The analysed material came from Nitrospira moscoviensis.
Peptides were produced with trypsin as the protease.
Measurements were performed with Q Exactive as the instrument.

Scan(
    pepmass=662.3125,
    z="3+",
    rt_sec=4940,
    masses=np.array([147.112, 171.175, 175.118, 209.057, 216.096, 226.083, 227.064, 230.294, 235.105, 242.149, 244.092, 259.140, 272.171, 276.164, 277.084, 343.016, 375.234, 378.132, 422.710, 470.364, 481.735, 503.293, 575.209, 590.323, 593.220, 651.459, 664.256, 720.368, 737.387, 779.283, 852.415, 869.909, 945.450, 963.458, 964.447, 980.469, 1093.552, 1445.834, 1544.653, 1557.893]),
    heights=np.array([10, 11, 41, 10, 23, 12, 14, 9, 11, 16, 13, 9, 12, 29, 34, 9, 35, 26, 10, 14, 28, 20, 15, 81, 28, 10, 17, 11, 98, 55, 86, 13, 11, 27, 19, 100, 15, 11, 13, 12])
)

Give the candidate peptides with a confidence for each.
M(ox)ETSQADLLQDFSQVTR (prob. 0.99)

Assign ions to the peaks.
980.47 = y_8 | 737.39 = y_6 | 852.42 = y_7 | 590.32 = y_5 | 779.28 = b_7 | 175.12 = y_1 | 375.23 = y_3 | 277.08 = b_2 | 276.16 = y_2 | 593.22 = b_5 | 481.74 = y_8-18(2+) | 963.46 = y_8-17 | 378.13 = b_3 | 216.10 = internal-SQ | 503.29 = y_4 | 664.26 = b_6 | 242.15 = internal-LQ | 1093.55 = y_9 | 575.21 = b_5-18 | 244.09 = internal-QD | 235.11 = internal-FS | 720.37 = y_6-17 | 259.14 = y_2-17

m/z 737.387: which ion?
At m/z 737.387: y_6, corresponding to the last 6 residues (FSQVTR), charge 1+.

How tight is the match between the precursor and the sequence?
That is an error of -2.6 ppm, since the calculated m/z is 662.3142.

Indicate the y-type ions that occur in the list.
y1, y2, y3, y4, y5, y6, y7, y8 and y9.